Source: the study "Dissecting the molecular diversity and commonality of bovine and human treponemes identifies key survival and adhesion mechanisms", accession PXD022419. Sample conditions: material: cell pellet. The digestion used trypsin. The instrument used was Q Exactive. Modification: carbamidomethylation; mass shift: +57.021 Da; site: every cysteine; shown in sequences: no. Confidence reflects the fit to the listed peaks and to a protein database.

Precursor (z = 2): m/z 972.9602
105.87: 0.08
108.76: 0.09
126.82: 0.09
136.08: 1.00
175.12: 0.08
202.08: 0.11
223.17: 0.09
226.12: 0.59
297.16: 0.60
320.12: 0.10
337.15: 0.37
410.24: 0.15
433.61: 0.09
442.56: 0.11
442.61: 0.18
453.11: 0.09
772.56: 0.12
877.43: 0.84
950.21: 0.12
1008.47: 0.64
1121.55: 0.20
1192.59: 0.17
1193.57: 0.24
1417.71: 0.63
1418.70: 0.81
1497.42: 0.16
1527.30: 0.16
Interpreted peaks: 136.08: Imm-Y | 175.12: y1 | 202.08: b3 | 226.12: int(PQ) | 297.16: int(PQA) | 410.24: int(PQAI) | 877.43: y7 | 1008.47: y8 | 1121.55: y9 | 1192.59: y10 | 1417.71: y12
Call: SGGYYPQAIMPGNFTWR 0.90
Modifications: none; Formula: C90H125N23O24S; Theoretical neutral mass: 1943.8989 Da; Error: +3.6 ppm; Intensity explained: 63%; Bond coverage: 7 of 16; From protein: Band 7 domain-containing protein (HMPREF9195_01423, A0AA87NLM6); Order not shown by the fragments: S1-G3, P6-Q7, P11-W16